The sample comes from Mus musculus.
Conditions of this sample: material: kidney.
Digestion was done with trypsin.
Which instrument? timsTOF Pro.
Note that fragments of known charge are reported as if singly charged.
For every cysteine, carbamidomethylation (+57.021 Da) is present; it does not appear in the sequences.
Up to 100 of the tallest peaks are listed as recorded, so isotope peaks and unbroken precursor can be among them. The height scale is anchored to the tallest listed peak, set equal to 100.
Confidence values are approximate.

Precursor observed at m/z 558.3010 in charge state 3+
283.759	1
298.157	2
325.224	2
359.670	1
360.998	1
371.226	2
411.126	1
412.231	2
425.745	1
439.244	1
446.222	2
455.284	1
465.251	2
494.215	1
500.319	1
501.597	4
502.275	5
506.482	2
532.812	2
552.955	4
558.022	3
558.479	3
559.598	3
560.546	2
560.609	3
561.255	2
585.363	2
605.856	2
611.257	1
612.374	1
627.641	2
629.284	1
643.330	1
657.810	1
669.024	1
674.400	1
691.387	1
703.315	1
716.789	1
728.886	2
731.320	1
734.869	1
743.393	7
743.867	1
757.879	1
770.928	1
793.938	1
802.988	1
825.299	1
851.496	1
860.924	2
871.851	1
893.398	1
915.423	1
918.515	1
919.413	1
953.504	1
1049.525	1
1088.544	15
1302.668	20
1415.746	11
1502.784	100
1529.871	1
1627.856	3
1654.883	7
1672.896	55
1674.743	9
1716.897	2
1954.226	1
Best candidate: no peptide assigned
Measured neutral mass: 1671.881 Da